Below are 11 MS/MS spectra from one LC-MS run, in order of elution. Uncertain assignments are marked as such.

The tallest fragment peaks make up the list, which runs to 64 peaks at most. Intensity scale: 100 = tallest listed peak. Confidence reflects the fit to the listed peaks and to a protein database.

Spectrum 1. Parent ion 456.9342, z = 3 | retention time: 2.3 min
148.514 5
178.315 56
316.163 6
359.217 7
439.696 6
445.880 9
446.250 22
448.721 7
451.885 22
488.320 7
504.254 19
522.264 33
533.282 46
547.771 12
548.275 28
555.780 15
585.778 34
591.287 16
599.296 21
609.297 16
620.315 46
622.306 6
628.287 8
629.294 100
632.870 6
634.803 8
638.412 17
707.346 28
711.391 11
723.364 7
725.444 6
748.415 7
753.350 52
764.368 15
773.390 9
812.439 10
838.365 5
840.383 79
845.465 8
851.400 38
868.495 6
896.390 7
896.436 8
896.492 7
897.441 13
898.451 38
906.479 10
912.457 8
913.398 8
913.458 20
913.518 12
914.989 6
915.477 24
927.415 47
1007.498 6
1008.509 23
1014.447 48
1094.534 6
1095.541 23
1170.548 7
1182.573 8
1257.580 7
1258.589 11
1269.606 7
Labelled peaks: b6-H2O(2+) (359.22), c5 (638.41), y6 (748.42), z7 (845.47)
First choice: KKHNLNPARKY
Match probability: 60%
Neutral mass: 1367.781 Da

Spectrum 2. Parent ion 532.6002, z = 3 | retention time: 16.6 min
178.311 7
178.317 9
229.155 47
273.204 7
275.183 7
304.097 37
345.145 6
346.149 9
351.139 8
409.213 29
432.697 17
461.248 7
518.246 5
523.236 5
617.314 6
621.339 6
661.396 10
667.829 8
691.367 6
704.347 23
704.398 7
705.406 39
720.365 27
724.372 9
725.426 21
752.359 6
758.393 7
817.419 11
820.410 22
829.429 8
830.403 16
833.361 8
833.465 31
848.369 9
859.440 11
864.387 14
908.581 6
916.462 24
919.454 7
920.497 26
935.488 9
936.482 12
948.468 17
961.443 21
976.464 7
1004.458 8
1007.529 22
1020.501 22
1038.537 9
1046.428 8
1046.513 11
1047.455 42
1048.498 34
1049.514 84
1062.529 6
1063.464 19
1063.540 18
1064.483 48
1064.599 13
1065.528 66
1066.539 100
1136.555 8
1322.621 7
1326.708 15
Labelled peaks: nothing assigned
First choice: unidentified
Neutral mass: 1594.779 Da

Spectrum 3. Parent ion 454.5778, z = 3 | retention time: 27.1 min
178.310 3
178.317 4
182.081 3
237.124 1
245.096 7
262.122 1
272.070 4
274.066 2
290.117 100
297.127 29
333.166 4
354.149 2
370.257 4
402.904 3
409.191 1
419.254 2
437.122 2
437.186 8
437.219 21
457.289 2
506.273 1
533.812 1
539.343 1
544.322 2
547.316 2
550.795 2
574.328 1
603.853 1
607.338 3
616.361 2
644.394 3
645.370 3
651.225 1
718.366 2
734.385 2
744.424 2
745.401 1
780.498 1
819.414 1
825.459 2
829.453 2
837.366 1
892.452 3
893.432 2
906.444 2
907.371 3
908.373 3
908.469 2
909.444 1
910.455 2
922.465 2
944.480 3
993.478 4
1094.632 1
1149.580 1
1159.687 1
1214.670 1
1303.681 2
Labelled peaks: c3 (370.26), z3 (419.25), c4 (457.29), c5 (544.32), c10(2+) (550.80), c11(2+) (607.34), c6 (645.37), z6 (718.37), y6 (734.39), z7 (819.41), c8 (829.45), z8 (906.44), b9-H2O (909.44), y8 (922.47), c9 (944.48), z9 (993.48), z10 (1149.58)
First choice: VPRSSTSPDRIF
Match probability: 90%
Formula: C59H96N18O19 | Protein match: Alpha-1B-glycoprotein (A1BG, P04217) | Neutral mass: 1360.712 Da

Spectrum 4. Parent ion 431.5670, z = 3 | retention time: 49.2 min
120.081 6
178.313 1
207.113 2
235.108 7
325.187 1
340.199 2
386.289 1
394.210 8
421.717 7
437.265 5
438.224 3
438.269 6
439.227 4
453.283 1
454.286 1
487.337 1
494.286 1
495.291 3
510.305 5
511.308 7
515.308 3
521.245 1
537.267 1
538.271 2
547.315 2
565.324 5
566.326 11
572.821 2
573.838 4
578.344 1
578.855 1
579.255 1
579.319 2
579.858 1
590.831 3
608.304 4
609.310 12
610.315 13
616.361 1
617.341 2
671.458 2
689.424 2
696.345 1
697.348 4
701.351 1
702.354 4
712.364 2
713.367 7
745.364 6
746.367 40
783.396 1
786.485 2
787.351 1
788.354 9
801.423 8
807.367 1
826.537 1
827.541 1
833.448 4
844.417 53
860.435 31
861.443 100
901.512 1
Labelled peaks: imm F (120.08), c3 (386.29), b4-NH3 (453.28), c4 (487.34), c9(2+) (515.31), c10(2+) (572.82), c6 (671.46), c7 (786.49), z7 (807.37), c8 (901.51)
First choice: IRVTAIDDKDF
Match probability: 90%
Formula: C57H93N15O19 | Protein match: Protocadherin Fat 4 (FAT4, Q6V0I7) | Neutral mass: 1291.679 Da

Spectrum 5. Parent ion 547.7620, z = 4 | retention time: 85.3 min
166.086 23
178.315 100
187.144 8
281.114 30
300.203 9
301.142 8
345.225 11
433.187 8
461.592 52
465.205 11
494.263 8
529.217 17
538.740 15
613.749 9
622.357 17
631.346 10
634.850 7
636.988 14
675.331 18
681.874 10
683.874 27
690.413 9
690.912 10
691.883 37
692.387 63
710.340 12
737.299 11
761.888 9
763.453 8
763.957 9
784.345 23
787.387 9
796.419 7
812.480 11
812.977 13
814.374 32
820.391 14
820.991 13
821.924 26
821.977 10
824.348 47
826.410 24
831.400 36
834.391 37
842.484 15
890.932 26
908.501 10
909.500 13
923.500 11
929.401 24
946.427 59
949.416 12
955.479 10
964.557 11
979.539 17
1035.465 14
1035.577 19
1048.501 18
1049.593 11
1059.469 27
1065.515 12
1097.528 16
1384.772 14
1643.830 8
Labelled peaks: a2 (187.14), c4 (494.26), z9(2+) (613.75), c5 (622.36), c15(3+) (636.99), c16(3+) (675.33), c11(2+) (681.87), c12(2+) (761.89), z12(2+) (784.35), c13(2+) (826.41), c14(2+) (890.93)
First choice: TIDFKDILERNC[Carbamidomethyl]EEKDY
Match probability: 90%
Formula: C94H146N24O34S | Protein match: Sortilin (SORT1, Q99523) | Neutral mass: 2187.019 Da

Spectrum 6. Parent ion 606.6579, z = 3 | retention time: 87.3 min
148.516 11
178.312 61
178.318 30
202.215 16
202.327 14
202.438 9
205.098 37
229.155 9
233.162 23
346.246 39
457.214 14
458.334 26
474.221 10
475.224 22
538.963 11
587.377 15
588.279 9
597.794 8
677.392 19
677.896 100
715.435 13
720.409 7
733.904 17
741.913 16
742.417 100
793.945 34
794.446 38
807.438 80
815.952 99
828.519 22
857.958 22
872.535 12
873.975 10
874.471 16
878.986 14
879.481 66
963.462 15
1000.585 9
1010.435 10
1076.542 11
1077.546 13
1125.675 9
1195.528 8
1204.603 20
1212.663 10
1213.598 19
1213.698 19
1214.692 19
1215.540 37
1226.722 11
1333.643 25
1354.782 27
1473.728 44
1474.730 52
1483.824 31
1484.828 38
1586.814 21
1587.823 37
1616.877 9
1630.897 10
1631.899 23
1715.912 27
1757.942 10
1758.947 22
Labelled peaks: y1 (205.10), c2 (233.16), c3 (346.25), c12(2+) (677.90), b13(2+) (733.90), b6 (742.42), b14(2+) (807.44), c14(2+) (815.95), z14(2+) (857.96), c7 (872.54), y8 (963.46), y9 (1076.54), y9+i (1077.55), c10 (1125.68), y10 (1204.60), c11 (1226.72), y11 (1333.64), c12 (1354.78), z12 (1473.73), z12+H (1474.73), c13 (1483.82), c13+i (1484.83), z13 (1586.81), z13+H (1587.82), c14 (1630.90), z14+H (1715.91)
First choice: SKLREQLGPVTQEFW
Match probability: 99%
Formula: C83H128N22O24 | Protein match: Apolipoprotein A-I (APOA1, P02647) | Neutral mass: 1816.952 Da

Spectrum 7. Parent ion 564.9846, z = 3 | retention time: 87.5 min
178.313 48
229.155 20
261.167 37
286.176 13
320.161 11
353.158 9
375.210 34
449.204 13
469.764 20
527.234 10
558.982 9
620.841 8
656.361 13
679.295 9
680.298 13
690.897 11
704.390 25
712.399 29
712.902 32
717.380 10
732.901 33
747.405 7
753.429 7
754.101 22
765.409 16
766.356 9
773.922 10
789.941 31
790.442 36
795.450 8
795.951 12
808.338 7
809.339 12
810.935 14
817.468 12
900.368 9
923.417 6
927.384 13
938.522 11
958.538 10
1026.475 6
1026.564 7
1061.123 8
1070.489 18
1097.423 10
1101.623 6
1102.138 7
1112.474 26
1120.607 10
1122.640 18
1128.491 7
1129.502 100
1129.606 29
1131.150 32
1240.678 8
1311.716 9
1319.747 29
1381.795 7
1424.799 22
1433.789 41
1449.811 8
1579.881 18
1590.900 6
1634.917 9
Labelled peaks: y2 (229.16), c2 (261.17), y3 (286.18), c3 (375.21), precursor-H2O(3+) (558.98), c11(2+) (620.84), y7 (656.36), b13(2+) (704.39), c13(2+) (712.90), b14(2+) (732.90), c15(2+) (789.94), c15(2+)+i (790.44), z15(2+) (795.45), z15(2+)+i (795.95), c11 (1240.68), c12 (1311.72), z13 (1319.75), c13 (1424.80), z14 (1433.79), y14 (1449.81), z15+H (1590.90)
First choice: SRNRLAELPADALGPL
Match probability: 99%
Formula: C73H125N23O23 | Protein match: Insulin-like growth factor-binding protein complex acid labile subunit (IGFALS, P35858) | Neutral mass: 1691.932 Da

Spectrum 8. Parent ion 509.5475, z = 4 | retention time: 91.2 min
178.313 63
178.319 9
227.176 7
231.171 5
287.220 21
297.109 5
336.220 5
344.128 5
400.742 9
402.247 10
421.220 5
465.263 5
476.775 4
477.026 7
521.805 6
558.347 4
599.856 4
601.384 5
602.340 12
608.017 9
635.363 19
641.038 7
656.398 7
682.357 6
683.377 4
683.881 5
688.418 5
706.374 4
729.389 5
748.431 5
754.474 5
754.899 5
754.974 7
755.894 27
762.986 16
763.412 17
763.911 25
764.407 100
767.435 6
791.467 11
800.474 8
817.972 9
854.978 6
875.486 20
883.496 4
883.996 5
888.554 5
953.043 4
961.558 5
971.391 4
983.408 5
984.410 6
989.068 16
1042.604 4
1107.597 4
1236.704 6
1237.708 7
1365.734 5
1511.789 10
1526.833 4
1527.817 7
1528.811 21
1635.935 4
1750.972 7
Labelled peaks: y2 (231.17), c2 (287.22), c5(2+) (336.22), c6(2+) (400.74), c3 (402.25), c7(2+) (465.26), c8(2+) (521.81), c4 (558.35), c9(2+) (599.86), b15(3+) (602.34), c15(3+) (608.02), b16(3+) (635.36), c16(3+) (641.04), c10(2+) (656.40), z12(2+) (683.38), z12(2+)+i (683.88), c6 (800.47), z14(2+) (817.97), c14(2+) (854.98), z15(2+) (875.49), y15(2+) (883.50), y15(2+)+i (884.00), c8 (1042.60), z11 (1236.70), z11+i (1237.71), z14+H (1635.94), z15+H (1750.97)
First choice: IRDRIEEIRLEGNPIVL
Match probability: 99%
Formula: C89H155N27O27 | Protein match: Mimecan (OGN, P20774) | Neutral mass: 2034.161 Da

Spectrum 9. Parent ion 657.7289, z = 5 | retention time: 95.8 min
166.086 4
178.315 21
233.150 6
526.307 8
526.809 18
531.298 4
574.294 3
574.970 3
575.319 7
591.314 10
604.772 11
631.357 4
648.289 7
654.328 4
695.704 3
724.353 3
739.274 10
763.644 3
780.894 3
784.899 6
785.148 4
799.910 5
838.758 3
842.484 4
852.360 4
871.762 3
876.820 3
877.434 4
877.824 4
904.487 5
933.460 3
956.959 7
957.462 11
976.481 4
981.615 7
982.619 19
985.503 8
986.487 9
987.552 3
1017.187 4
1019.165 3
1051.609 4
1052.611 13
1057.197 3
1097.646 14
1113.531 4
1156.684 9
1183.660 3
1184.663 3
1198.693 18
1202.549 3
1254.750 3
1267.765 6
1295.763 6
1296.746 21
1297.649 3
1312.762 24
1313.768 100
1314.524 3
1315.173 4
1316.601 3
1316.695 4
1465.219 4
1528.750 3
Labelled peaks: y1 (166.09), c9(2+) (531.30), y5 (574.29), c11(2+) (631.36), precursor-NH3(5+) (654.33), c22(3+) (838.76), c27(3+) (1017.19), z11 (1202.55), z12 (1316.60)
First choice: TIQEKGHHILSETELHVNDVDTDVAHISF
Match probability: 90%
Formula: C143H222N40O49 | Protein match: FRAS1-related extracellular matrix protein 2 (FREM2, Q5SZK8) | Neutral mass: 3283.608 Da

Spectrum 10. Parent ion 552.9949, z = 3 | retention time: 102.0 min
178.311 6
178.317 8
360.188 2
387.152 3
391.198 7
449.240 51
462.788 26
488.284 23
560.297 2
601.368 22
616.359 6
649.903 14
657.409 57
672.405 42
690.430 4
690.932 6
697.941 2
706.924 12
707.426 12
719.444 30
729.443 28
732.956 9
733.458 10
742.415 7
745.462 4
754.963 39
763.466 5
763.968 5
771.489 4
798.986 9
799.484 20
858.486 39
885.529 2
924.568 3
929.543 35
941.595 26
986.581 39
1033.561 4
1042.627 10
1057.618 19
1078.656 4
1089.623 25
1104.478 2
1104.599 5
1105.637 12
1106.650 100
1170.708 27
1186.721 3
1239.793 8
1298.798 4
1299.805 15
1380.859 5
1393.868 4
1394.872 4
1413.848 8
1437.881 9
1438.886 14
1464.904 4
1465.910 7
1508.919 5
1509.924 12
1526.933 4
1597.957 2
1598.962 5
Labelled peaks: c3 (360.19), y4 (391.20), c4 (488.28), c5 (601.37), z6 (616.36), z12(2+) (649.90), c6 (672.41), c12(2+) (690.93), z13(2+) (706.92), z13(2+)+i (707.43), c13(2+) (719.44), z7 (729.44), y7 (745.46), c14(2+) (754.96), z14(2+) (763.47), z14(2+)+i (763.97), z8 (858.49), c8 (929.54), z9 (986.58), c9 (1042.63), z10 (1057.62), y11 (1186.72), z12 (1298.80), z12+H (1299.81), c12 (1380.86), z13+H (1413.85), c13 (1437.88), c13+i (1438.89), c14 (1508.92), z14+H (1526.93)
First choice: DLNKIAKEIKLPGAF
Match probability: 99%
Formula: C77H129N19O21 | Protein match: Ester hydrolase C11orf54 (C11orf54, Q9H0W9) | Neutral mass: 1655.963 Da

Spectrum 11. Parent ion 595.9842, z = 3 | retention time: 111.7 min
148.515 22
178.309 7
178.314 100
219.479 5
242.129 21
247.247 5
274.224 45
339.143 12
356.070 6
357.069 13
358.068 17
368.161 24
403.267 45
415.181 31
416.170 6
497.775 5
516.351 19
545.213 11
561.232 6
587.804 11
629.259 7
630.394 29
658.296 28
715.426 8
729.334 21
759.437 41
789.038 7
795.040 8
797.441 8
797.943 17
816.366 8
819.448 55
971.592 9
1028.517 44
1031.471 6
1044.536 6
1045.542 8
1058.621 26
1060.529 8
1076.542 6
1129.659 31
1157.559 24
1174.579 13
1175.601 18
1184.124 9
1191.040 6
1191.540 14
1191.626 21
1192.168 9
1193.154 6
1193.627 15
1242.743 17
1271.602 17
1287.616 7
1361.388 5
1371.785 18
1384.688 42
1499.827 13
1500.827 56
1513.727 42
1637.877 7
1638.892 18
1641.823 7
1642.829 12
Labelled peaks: c2 (274.22), c3 (403.27), z3 (416.17), c4 (516.35), z4 (545.21), y4 (561.23), c5 (630.39), z5 (658.30), z6 (729.33), c6 (759.44), z7 (816.37), c14(2+) (819.45), c8 (971.59), z9 (1028.52), y9 (1044.54), y9+i (1045.54), c9 (1058.62), c10 (1129.66), z10 (1157.56), c11 (1242.74), z11 (1271.60), y11 (1287.62), c12 (1371.79), z12 (1384.69), c13-H (1499.83), c13 (1500.83), z13 (1513.73), c14 (1637.88), z14 (1641.82), z14+H (1642.83)
First choice: KKELNELVSAIEEHF
Match probability: 99%
Formula: C80H128N20O26 | Protein match: Phosphopentomutase (PGM2, Q96G03) | Neutral mass: 1784.931 Da

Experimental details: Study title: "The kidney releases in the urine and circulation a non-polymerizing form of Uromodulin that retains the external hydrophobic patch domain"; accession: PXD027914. In terms of species, the sample is from Homo sapiens. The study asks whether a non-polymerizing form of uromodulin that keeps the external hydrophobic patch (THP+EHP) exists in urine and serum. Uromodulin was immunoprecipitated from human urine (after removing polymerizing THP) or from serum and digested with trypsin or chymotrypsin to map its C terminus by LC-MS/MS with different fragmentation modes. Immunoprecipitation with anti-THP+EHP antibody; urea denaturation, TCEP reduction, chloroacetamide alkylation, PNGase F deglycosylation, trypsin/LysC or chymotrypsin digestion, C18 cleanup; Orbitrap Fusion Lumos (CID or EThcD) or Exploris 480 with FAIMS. Experimental condition: method: Orbitrap Fusion Lumos, chymotrypsin digest, EThcD. Peptides were generated by digestion with chymotrypsin. Tandem mass spectra were obtained by EThcD.